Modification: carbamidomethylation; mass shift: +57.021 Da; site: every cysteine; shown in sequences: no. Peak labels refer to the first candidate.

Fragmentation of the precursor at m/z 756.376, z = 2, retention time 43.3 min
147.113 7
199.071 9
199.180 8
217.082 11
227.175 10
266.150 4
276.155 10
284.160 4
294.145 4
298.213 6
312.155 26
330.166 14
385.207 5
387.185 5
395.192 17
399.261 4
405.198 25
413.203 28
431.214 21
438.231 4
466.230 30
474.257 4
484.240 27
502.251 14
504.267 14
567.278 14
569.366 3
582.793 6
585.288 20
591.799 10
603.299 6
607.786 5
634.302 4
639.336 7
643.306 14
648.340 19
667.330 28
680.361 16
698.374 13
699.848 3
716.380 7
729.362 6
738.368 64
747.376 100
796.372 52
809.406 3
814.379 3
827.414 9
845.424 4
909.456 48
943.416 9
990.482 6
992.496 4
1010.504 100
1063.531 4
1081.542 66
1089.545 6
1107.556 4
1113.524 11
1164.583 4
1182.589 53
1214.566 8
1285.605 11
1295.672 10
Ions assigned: y_1 147.113 | y_2 276.155 | y_3 405.198 | y_4 504.267 | y_5 667.330 | y_6 796.372 | y_7 909.456 | y_8 1010.504 | y_9 1081.542 | y_10 1182.589 | y_10++ 591.799 | y_11 1295.672 | y_11++ 648.340 | b_2 217.082 | b_3 330.166 | b_4 431.214 | b_5 502.251 | b_6 603.299 | b_7 716.380 | b_8 845.424 | b_10 1107.556 | y_3-H2O 387.185 | y_8-H2O 992.496 | y_9-H2O 1063.531 | y_10-H2O 1164.583 | y_10-H2O++ 582.793 | y_11-H2O++ 639.336 | b_2-H2O 199.071 | b_3-H2O 312.155 | b_4-H2O 413.203 | b_5-H2O 484.240 | b_6-H2O 585.288 | b_7-H2O 698.374 | b_8-H2O 827.414 | b_9-H2O 990.482 | b_10-H2O 1089.545 | a_5 474.257 | p-H2O++ 747.376
Possible sequences:
#1 ESLTATLEYVEEK (confidence 0.99)
Modifications: none | Molecular formula: C66H106N14O26 | Explained intensity: 75% | Residues whose order the peaks leave open: E1-S2

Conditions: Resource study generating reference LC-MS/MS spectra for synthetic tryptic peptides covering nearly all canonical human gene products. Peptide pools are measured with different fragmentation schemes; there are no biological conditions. Recorded for this sample: run type: standard. The method of fragmentation was HCD. Origin: chemical peptide synthesis.